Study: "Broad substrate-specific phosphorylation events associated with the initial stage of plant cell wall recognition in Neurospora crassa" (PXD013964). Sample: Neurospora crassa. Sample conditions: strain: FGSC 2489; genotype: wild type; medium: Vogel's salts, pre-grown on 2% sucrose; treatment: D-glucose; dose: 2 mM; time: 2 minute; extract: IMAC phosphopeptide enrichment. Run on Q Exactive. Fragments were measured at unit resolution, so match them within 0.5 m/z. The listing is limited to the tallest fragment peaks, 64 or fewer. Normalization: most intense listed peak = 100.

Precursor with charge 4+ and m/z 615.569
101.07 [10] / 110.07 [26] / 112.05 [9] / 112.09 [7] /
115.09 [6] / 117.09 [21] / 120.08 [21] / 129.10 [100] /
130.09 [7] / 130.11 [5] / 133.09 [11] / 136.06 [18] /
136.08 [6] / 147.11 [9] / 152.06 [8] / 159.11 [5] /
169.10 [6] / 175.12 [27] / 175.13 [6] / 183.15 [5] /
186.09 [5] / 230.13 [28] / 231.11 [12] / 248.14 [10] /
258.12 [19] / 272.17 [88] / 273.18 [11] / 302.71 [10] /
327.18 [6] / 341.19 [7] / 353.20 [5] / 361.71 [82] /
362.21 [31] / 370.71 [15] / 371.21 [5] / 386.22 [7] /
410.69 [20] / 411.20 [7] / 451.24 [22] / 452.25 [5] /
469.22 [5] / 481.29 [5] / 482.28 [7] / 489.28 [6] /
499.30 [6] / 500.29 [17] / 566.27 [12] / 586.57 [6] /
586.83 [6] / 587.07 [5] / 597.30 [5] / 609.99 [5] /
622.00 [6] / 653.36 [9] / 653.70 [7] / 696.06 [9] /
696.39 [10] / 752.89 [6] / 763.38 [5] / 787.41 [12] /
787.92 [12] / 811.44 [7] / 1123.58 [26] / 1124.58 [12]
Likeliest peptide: QFKIPSRPITPATSDPQRS[Phospho]PR
Match probability: 0.98
Also possible: none
Explained intensity: 41%
Bonds covered: 5 of 20
Identified fragments: 101.07 a1 | 120.08 immonium F | 175.12 y1 | 248.14 a2 | 258.12 b2-H2O | 272.17 y2 | 341.19 y3-H3PO4 | 361.71 y6-H3PO4^2 | 386.22 b3-H2O | 410.69 y6^2 | 489.28 a4 | 499.30 b4-H2O | 500.29 b4-NH3 | 587.07 y15^3 | 752.89 y14-H3PO4^2 | 811.44 b15-H2O^2 | 1123.58 y9 | 1124.58 y9 13C